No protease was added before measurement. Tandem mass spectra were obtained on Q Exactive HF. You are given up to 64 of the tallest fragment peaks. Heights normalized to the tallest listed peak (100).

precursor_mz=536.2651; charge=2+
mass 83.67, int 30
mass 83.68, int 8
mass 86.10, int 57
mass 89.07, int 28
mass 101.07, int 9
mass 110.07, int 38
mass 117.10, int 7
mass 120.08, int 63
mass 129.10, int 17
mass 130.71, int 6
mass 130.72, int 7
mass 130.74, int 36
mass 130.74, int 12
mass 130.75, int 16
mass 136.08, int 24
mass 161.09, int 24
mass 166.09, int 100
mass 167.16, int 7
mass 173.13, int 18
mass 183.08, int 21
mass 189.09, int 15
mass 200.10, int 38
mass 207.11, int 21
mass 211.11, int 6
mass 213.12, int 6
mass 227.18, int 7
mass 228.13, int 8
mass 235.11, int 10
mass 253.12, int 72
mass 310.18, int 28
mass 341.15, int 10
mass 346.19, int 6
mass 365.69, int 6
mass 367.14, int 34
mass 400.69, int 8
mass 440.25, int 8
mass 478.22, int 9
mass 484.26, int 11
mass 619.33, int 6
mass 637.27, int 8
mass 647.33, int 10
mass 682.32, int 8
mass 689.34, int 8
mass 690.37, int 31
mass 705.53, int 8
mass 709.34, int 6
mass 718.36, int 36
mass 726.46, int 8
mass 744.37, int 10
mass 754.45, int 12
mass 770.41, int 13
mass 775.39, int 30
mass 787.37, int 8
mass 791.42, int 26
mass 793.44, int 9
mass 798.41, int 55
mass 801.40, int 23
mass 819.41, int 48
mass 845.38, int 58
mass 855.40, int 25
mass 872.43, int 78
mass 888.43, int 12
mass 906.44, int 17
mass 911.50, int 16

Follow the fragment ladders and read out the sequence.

The precursor ion at m/z 536.2651 carries charge 2+, so its neutral mass is 1070.516 Da.

y series read C-terminus first; origin at water plus a proton (19.018):
y1 166.09: +147.07 = F
y2 253.12: +87.03 = S
y(n) 744.37: +491.25 = an unassigned stretch
y(n) 872.43: +128.06 = Q
Subtracting the last y ion from MH+: 199.09 = possibly A + Q (order not shown)

The b series is read from the N-terminus and starts from a proton (1.007):
b2 200.10: +199.09 = possibly A + Q (order not shown)
b4 484.26: +284.16 = possibly Q + R (order not shown)
b5 647.33: +163.07 = Y
b6 718.36: +71.03 = A
b7 819.41: +101.05 = T
b8 906.44: +87.03 = S
Last b -> MH+ - H2O (whole peptide): 147.07 = F

Given the precursor mass, the b ion at 484.26 and the y ion at 744.37 break bonds that are 156.10 apart: R

Sequence with mass gaps: [gap 199.09]QRYATSF.

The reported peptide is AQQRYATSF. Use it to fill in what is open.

AQ accounts for the 199.09 gap (calc. 199.096).
Total: 1070.515 Da calculated, 1070.516 Da from the precursor.

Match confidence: 99%
Fragment matches: y(1) at 166.09, y(2) at 253.12, y(6) at 744.37, y(7) at 872.43, b(2) at 200.10, b(4) at 484.26, b(5) at 647.33, b(6) at 718.36, b(7) at 819.41, b(8) at 906.44, y(2)-H2O at 235.11, y(7)-NH3 at 855.40, b(2)-NH3 at 183.08, b(7)-H2O at 801.40, b(8)-H2O at 888.43, a(5) at 619.33, a(6) at 690.37, a(7) at 791.42, int TS-CO at 161.09, int TS at 189.09, Imm-Q at 101.07, Imm-F at 120.08, Imm-Y at 136.08